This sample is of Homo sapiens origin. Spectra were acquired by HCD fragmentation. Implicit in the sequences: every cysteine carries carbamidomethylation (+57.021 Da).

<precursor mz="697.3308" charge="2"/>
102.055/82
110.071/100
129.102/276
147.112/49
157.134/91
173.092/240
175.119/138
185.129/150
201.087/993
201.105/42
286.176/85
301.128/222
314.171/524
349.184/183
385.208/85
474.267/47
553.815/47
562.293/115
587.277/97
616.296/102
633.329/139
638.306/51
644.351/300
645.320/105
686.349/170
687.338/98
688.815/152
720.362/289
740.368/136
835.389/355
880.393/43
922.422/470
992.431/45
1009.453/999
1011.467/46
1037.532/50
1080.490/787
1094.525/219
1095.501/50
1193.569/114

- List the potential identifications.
  1. AEIASSDSANVSSR - secure

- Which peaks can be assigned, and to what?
  102.055 -> imm. E, 157.134 -> int IA-CO, 173.092 -> a2, 175.119 -> y1, 185.129 -> int IA, 201.087 -> b2, 286.176 -> a3, 314.171 -> b3, 349.184 -> y3, 385.208 -> b4, 562.293 -> y5, 633.329 -> y6, 688.815 -> precursor-NH3^2, 720.362 -> y7, 835.389 -> y8, 922.422 -> y9, 992.431 -> y10-NH3, 1009.453 -> y10, 1080.490 -> y11, 1193.569 -> y12

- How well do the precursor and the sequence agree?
  The error is -0.8 ppm relative to the theoretical m/z of 697.3313.

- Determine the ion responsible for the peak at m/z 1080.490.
  m/z: 1080.490 | Ion: y11 | Description: the last 11 residues (ASSDSANVSSR), charge 1+